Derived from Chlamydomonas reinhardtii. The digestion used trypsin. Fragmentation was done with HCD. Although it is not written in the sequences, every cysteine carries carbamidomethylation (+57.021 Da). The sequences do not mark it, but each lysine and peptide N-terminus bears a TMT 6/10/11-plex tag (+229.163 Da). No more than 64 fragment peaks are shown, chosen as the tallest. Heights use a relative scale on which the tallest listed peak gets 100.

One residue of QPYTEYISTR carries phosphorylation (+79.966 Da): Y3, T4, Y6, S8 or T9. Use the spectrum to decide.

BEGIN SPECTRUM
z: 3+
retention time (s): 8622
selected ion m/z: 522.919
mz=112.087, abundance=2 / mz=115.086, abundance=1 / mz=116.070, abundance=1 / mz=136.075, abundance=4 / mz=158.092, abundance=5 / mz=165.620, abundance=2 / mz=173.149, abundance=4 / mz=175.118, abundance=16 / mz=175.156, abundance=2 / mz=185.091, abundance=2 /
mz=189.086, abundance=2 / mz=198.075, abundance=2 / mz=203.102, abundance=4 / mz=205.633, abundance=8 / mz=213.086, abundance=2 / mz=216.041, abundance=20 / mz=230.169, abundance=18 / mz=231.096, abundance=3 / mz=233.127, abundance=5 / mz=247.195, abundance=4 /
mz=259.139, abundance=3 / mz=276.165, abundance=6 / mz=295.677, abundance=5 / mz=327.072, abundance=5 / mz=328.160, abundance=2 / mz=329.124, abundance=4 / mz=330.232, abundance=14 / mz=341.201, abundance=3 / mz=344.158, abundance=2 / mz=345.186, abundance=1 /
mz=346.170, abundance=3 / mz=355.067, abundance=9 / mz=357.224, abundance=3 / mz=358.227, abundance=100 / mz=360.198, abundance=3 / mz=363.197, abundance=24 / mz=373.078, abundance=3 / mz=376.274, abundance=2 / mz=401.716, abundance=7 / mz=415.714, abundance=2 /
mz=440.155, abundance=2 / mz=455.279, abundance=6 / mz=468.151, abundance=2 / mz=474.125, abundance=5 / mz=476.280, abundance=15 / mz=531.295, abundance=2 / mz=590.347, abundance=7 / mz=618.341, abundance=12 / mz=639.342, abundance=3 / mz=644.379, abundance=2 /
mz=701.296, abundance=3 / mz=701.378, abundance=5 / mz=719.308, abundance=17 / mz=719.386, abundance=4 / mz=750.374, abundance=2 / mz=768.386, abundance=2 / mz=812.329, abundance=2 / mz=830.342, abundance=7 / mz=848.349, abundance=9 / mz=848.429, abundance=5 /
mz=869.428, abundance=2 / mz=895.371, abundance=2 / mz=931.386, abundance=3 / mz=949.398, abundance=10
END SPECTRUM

It sits on Y6: QPYTEY(+79.97)ISTR. The ions y5 at 719.308, y6 at 848.349 and b5 at 848.429 fit Y6 and not T4. It is Y6, and not S8, that fits y3 at 363.197 and y4 at 476.280. Take b3 at 618.341, y5 at 719.308 and y7 at 949.398: this evidence fits Y6 and not Y3.

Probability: 0.99
Peak assignments:
ion	m/z
Imm-R-NH3	112.087
Imm-Y	136.075
y1-NH3	158.092
y1	175.118
int(ST)	189.086
int(TE-CO)	203.102
int(TE-H2O)	213.086
Imm-Y(ph)	216.041
cleaved tag	230.169
int(TE)	231.096
y2-NH3	259.139
y2	276.165
a1	330.232
y3-H2O	345.186
y3-NH3	346.170
int(EY(+79.97)-H2O)	355.067
b1	358.227
y3	363.197
int(EY(+79.97))	373.078
b2	455.279
int(TEY(+79.97))	474.125
y4	476.280
a3	590.347
b3	618.341
y5-H2O	701.296
b4-H2O	701.378
y5	719.308
b4	719.386
y6-H2O	830.342
y6	848.349
b5	848.429
y7-H2O	931.386
y7	949.398